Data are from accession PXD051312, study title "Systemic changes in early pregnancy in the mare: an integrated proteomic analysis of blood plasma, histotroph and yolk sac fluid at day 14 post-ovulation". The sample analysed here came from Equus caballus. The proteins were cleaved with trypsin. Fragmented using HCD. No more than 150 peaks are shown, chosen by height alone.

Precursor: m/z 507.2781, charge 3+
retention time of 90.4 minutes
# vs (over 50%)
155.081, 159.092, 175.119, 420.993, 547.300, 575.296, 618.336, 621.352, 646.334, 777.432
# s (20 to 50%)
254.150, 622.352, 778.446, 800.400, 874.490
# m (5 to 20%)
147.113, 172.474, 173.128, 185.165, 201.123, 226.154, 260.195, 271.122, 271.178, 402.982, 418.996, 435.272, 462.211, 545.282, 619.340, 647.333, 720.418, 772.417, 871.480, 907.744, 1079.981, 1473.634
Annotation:
621.352 → y4
777.432 → y6
618.336 → a6
646.334 → b6
159.092 → immonium W
575.296 → b5
155.081 → internal-PG
175.119 → y1
547.300 → a5
800.400 → b8
622.352 → y4 isotope
874.490 → y7
254.150 → internal-PGV
772.417 → a8
435.272 → y3
201.123 → internal-SL
619.340 → a6 isotope
271.178 → y2-NH3
647.333 → b6 isotope
462.211 → b4
720.418 → y5
271.122 → b2-NH3
173.128 → internal-SL-CO
Hits: {"MRSSLAPGVWFLR": "99%"}
Mods: none
Matched intensity: 78%
Measured neutral mass: 1518.812 Da
Residues the ladder does not order: M1-S4, F11-L12